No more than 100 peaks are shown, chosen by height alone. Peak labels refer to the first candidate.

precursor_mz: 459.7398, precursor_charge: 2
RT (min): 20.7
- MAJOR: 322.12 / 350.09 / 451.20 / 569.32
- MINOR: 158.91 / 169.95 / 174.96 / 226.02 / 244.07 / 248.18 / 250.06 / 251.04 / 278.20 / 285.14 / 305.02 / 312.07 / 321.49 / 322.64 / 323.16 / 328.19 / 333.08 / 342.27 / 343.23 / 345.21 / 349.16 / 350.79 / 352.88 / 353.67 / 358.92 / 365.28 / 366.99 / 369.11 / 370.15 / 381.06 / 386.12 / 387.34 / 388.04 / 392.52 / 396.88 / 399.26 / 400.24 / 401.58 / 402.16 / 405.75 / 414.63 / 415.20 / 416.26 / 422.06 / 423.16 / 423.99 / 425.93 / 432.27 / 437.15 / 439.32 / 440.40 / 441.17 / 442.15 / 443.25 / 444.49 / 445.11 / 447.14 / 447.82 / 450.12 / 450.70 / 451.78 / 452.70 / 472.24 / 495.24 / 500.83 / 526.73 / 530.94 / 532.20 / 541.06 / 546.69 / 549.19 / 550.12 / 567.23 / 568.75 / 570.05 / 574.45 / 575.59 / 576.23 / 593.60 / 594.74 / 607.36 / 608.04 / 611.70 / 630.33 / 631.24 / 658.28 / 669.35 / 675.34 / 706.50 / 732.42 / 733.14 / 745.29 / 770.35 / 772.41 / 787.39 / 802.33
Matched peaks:
ion	m/z
y5	569.32
y6 +Y	732.42
b2 +WY	350.09
b2-NH3	333.08
a2	322.12
parent-H2O++	451.20
Possible peptides:
1. WYPEVPK, probability 95%
Formula: C46H63N9O11 | Calculated mass: 917.4647 Da | Explained intensity: 80% | Bond coverage: 2 of 6 | Protein match: C4b-binding protein alpha chain (C4BPA, P04003) | Cleavage: one end was not made by the enzyme | Order taken from the database: P3-K7

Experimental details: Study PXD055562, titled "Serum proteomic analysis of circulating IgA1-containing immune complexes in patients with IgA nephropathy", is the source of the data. Sample from Homo sapiens. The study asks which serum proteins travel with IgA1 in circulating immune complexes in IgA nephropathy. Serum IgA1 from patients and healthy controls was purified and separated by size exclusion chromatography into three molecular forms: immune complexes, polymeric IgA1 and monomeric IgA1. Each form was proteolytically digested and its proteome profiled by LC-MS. Enzyme used for proteolysis: trypsin. The instrument in this experiment was LTQ Orbitrap Velos. Expect fragment mass errors of up to 0.5 m/z.